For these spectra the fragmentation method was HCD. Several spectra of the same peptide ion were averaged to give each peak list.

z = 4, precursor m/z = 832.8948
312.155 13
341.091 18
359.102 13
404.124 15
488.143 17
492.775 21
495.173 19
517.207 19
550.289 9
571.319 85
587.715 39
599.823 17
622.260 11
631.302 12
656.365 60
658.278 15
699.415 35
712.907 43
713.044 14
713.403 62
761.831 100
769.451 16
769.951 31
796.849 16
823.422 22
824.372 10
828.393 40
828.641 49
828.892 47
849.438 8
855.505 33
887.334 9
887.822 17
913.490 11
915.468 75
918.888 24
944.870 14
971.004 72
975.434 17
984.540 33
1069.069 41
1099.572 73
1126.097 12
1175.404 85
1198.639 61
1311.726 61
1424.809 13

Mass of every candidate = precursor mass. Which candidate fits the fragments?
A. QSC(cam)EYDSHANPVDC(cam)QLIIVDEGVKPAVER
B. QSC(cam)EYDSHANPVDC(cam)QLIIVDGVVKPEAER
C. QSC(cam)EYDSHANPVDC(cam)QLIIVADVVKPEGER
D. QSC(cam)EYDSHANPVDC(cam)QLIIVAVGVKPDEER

A

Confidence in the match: confident
Peak labels: 571.319 is y5, 699.415 is y6, 855.505 is y8, 984.540 is y9, 492.775 is y9 2+, 1099.572 is y10, 550.289 is y10 2+, 1198.639 is y11, 599.823 is y11 2+, 1311.726 is y12, 656.365 is y12 2+, 1424.809 is y13, 712.907 is y13 2+, 769.451 is y14 2+, 913.490 is y16 2+, 971.004 is y17 2+, 1069.069 is y19 2+, 713.044 is y19 3+, 1126.097 is y20 2+, 849.438 is y23 3+, 359.102 is b3-NH3, 488.143 is b4-NH3, 495.173 is b8-H2O 2+, 1175.404 is b10-NH3, 587.715 is b10-H2O 2+, 887.334 is b15-H2O 2+, 887.822 is b15-NH3 2+, 828.393 is p-H2O 4+, 828.641 is p-NH3 4+, 312.155 is internal-PVD, 404.124 is internal-DC(cam)Q, 517.207 is internal-DC(cam)QL, 713.403 is y13 2+ M+1, 828.892 is p-NH3 4+ M+1